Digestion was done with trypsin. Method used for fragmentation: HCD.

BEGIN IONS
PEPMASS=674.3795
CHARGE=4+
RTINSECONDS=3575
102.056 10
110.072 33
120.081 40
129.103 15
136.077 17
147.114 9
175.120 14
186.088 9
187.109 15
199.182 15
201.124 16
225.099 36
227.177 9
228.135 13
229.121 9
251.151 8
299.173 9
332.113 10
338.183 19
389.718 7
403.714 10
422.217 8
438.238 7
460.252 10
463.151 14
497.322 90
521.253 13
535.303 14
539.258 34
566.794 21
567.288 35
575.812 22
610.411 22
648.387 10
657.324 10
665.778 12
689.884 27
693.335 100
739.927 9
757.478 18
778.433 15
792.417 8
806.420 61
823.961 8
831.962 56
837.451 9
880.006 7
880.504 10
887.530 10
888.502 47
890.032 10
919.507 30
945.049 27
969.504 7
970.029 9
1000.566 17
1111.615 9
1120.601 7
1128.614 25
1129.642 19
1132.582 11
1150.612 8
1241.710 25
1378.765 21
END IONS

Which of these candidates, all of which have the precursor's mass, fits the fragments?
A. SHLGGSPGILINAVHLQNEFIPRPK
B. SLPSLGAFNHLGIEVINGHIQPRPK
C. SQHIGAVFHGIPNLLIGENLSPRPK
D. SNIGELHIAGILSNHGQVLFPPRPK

SHLGGSPGILINAVHLQNEFIPRPK, listed as A. Matched fragment ions of the b and y series: 21 for A, 3 for B, 2 for C and 3 for D.

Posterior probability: 99%
Fragment assignments: 102.06 (Imm-E), 110.07 (Imm-H), 120.08 (Imm-F), 129.10 (y1-H2O), 147.11 (y1), 186.09 (internal NA), 199.18 (internal IL-CO), 225.10 (b2), 227.18 (internal IL), 228.14 (internal IN), 251.15 (internal HL), 299.17 (internal INA), 338.18 (b3), 403.71 (b9^2), 422.22 (internal NAVH), 460.25 (b10^2), 497.32 (y4), 521.25 (b6-H2O), 539.26 (b6), 610.41 (y5), 689.88 (y11^2), 693.34 (b8), 757.48 (y6), 806.42 (b9), 831.96 (y14^2), 880.01 (y15-NH3^2), 880.50 (y15-NH3^2+i), 888.50 (y15^2), 919.51 (b10), 945.05 (y16^2), 969.50 (b19^2), 1000.57 (y8), 1111.62 (y9-NH3), 1128.61 (y9), 1241.71 (y10), 1378.77 (y11)